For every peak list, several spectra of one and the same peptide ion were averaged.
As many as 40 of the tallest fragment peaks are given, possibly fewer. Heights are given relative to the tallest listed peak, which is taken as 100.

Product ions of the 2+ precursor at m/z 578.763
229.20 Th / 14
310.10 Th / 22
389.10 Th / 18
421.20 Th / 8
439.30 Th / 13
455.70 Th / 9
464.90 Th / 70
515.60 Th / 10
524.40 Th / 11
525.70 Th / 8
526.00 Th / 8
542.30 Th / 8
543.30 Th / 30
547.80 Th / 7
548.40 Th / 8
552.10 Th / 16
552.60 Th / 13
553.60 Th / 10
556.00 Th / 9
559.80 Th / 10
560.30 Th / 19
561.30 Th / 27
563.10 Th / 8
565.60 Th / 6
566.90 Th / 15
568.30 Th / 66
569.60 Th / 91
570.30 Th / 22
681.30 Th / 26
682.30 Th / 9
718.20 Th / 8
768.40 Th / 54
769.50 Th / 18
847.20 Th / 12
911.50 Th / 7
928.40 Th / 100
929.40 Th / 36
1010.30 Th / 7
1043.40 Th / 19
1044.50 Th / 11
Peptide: LDC[+57.0215]SIEEYK 0.99
Modified residues: carbamidomethylation on C3 | Molecular formula: C49H77N11O19S | Share of listed intensity explained: 75% | Bond coverage: 8 of 8 | Organism: Schizosaccharomyces pombe | Residues whose order the peaks leave open: none
Assigned peaks: {"b2": 229.20, "y2": 310.10, "b3": 389.10, "y3-H2O": 421.20, "y3": 439.30, "y7-H2O++": 455.70, "y7++": 464.90, "a5": 561.30, "y4": 568.30, "prec-H2O++": 569.60, "y5": 681.30, "y5 isotope": 682.30, "b6": 718.20, "y6": 768.40, "y6 isotope": 769.50, "b7": 847.20, "y7-NH3": 911.50, "y7": 928.40, "y7 isotope": 929.40, "b8": 1010.30, "y8": 1043.40, "y8 isotope": 1044.50}

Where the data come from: This one is from Schizosaccharomyces pombe. The data were collected using CID fragmentation. Fragment m/z values are accurate only to about 0.5.